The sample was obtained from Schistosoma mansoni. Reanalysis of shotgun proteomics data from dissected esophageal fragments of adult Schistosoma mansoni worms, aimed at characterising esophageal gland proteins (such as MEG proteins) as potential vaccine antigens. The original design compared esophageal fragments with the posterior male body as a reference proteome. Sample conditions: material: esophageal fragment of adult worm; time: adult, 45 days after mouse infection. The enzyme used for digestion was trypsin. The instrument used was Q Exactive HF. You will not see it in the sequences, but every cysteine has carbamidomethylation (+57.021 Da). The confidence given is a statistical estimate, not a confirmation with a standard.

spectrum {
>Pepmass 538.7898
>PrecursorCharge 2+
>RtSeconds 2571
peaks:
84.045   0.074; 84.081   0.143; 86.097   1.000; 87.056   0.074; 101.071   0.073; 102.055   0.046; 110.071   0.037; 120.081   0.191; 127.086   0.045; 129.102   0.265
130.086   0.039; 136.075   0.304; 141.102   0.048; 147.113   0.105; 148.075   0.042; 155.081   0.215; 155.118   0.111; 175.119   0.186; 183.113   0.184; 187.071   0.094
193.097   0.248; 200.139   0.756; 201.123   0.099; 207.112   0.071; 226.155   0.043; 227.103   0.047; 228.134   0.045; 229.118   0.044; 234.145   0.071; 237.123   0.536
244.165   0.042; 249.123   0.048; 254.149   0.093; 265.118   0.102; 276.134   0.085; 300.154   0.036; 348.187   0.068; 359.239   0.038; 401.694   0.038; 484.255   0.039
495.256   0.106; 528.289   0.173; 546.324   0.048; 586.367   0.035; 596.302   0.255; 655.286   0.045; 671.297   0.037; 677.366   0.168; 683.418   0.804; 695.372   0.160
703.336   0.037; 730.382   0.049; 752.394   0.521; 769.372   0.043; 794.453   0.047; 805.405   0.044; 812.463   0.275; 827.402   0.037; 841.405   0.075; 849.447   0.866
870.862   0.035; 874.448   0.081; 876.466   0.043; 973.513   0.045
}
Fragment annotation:
147.113: y1 +K
234.145: y2 +S
348.187: y3 +N
495.256: y4 +F
596.302: y5 +T
695.372: y6 +V
752.394: y7 +G
849.447: y8 +P
228.134: b2 +NL
129.102: y1-H2O
130.086: y1-NH3
677.366: y6-H2O
87.056: a1
200.139: a2
127.086: internal-PG-CO
155.081: internal-PG
183.113: internal-VT-H2O
201.123: internal-VT
249.123: internal-TF
254.149: internal-PGV
84.081: immonium K-NH3
86.097: immonium L/I
120.081: immonium F
Assignment: NLPGVTFNSK
Estimated probability: 99%
Mods: none
Elemental formula: C48H77N13O15
Explained intensity: 56%
Protein's organism: Schistosoma mansoni
Precursor neutral mass: 1075.565 Da
Further peaks fit a co-eluting peptide: TYEPNLALR/2 at m/z 538.79, with y1 175.119, b2 265.118, y3 359.239, y5 586.367, y6 683.418, y7 812.463